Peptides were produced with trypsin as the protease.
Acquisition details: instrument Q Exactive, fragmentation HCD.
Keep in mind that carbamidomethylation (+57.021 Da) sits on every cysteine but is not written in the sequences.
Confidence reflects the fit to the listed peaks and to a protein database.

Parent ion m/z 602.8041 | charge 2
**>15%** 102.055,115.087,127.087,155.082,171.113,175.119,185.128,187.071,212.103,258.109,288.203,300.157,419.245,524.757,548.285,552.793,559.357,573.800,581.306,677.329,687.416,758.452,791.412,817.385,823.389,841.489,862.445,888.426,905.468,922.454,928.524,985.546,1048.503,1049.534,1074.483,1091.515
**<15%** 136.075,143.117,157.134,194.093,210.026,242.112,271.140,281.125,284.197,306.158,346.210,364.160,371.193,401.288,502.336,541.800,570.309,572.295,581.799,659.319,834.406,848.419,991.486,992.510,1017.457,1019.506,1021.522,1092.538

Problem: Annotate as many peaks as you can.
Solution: {"y5": 677.329, "y9-17": 1074.483, "y1": 175.119, "b2": 171.113, "y4": 548.285, "y7-17": 888.426, "b3": 300.157, "y9": 1091.515, "y3": 419.245, "int(GEA)": 258.109, "y6-17": 817.385, "imm E": 102.055, "y8-17": 1017.457, "y2": 306.158, "y6": 834.406, "b4": 371.193, "a2": 143.117, "y5-18": 659.319}

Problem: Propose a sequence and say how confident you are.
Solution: IGEAR(+0.98)EELMR
Estimated confidence: fairly high, 90%

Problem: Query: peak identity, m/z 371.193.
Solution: Assignment for m/z 371.193: b4, i.e. the first 4 residues (IGEA), charge 1+.